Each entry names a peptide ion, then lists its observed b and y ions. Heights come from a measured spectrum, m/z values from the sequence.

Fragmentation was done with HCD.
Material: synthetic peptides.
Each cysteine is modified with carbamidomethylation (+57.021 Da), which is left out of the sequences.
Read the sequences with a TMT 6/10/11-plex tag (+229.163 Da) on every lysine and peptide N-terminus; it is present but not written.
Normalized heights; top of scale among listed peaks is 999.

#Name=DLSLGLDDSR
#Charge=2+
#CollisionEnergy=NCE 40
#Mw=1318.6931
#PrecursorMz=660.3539
       m/z  Rel. Int. assignment
================================
  175.1190        230         y1
  262.1510        999         y2
  345.1971        270         b1
  377.1779        170         y3
  458.2812        140         b2
  545.3132        190         b3
  658.3973         80         b4
  662.3104         40         y6
  715.4188        150         b5
  775.3945         20         y7
  828.5028         50         b6
  862.4265         40         y8
  943.5298         80         b7
  975.5106         80         y9
 1058.5568        120         b8
 1145.5887         10         b9

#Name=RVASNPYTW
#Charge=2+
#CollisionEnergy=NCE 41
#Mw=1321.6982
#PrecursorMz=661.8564
       m/z  Rel. Int. assignment
================================
  205.0972        210         y1
  306.1448        150         y2
  322.2081         50       b4^2
  379.2296        579       b5^2
  386.2713         80         b1
  427.7559        749       b6^2
  485.3397         20         b2
  509.2876         90       b7^2
  556.3768         40         b3
  559.8114         10       b8^2
  643.4089        110         b4
  757.4518        999         b5
  854.5046         60         b6
 1017.5679         50         b7

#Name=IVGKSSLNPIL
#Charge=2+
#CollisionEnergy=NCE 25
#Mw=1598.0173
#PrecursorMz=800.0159
       m/z  Rel. Int. assignment
================================
  342.2387        160         y3
  343.2543        100         b1
  442.3227         60         b2
  456.2816         40         y4
  472.3207         20       b5^2
  515.8367         30       b6^2
  572.3787        100       b7^2
  628.8924         70      y10^2
  629.4002        759       b8^2
  677.9266        150       b9^2
  734.4686        999      b10^2
  856.6021         20         b4
 1143.7501         40         b7
 1157.7091         30         y9
 1256.7776         40        y10
 1257.7931        130         b8

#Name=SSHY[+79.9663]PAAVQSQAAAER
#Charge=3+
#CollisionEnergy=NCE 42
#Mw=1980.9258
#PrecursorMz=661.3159
       m/z  Rel. Int. assignment
================================
  175.1190        320         y1
  271.1502        450       b3^2
  304.1616         70         y2
  317.2022         60         b1
  392.6651        999       b4^2
  404.2343        200         b2
  441.1914        370       b5^2
  446.2358        150         y4
  476.7100        839       b6^2
  512.2286        300       b7^2
  517.2729        150         y5
  541.2932        679         b3
  645.3315        150         y6
  732.3635        500         y7
  784.3228        290         b4
  860.4221        240         y8
  959.4905        190         y9
 1030.5276        170        y10
 1101.5647        110        y11
 1198.6174         80        y12

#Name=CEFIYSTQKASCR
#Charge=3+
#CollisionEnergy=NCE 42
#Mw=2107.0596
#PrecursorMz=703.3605
       m/z  Rel. Int. assignment
================================
  175.1190        450         y1
  335.1496         90         y2
  390.2009        509         b1
  422.1816        130         y3
  425.7419         40       y5^2
  489.7712         40       y6^2
  493.2188        220         y4
  519.2435        919         b2
  540.2951         40       y7^2
  583.8111         40       y8^2
  666.3119        999         b3
  721.8848         80      y10^2
  779.3959        639         b4
  795.4190         70      y11^2
  808.4313         70       b9^2
  850.4766         50         y5
  859.9403         60      y12^2
  942.4592        150         b5
  967.4813         50      b12^2
 1029.4913         80         b6
 1079.5829         70         y7
 1166.6149        110         y8
 1329.6782        140         y9
 1442.7623         50        y10

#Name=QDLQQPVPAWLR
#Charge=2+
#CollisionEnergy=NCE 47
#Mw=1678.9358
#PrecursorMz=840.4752
       m/z  Rel. Int. assignment
================================
  175.1190        450         y1
  288.2030         90         y2
  358.2288        260         b1
  473.2557        999         b2
  545.3195         20         y4
  586.3398        290         b3
  642.3722        120         y5
  714.3984        260         b4
  741.4406         10         y6
  838.4934         80         y7
  842.4570        160         b5
  939.5097         10         b6
  966.5519         10         y8
 1038.5781         10         b7
 1094.6106         10         y9
 1207.6946         50        y10

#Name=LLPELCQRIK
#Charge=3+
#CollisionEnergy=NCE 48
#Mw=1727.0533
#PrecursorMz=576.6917
       m/z  Rel. Int. assignment
================================
  323.2341         20       y3^2
  343.2543        999         b1
  376.2757        539         y1
  387.2634         40       y4^2
  456.3383        849         b2
  467.2787         10       y5^2
  489.3598        290         y2
  523.8207        100       y6^2
  553.3911         20         b3
  588.3420         10       y7^2
  620.3577         10       b8^2
  636.8684        180       y8^2
  645.4609         20         y3
  682.4337        330         b4
  693.4105         60       y9^2
  773.5195         10         y4
  795.5178         50         b5
  933.5501         20         y5
 1046.6342         30         y6
 1175.6768         20         y7
 1272.7296         80         y8

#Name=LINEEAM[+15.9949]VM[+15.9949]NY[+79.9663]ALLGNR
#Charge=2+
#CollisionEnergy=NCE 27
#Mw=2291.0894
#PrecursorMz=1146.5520
       m/z  Rel. Int. assignment
================================
  175.1190        420         y1
  289.1619        150         y2
  343.2543        779         b1
  346.1833        999         y3
  456.3383        889         b2
  459.2674        509         y4
  570.3813        500         b3
  572.3515        310         y5
  643.3886        240         y6
  699.4238        609         b4
  828.4664        769         b5
  899.5035        470         b6
  975.4285        170      y16^2
 1000.4612        340         y8
 1046.5389        360         b7
 1246.5649        130        y10
 1292.6428        150         b9
 1393.6003        130        y11
 1464.6375        310        y12
 1593.6801        190        y13
 1836.7656        230        y15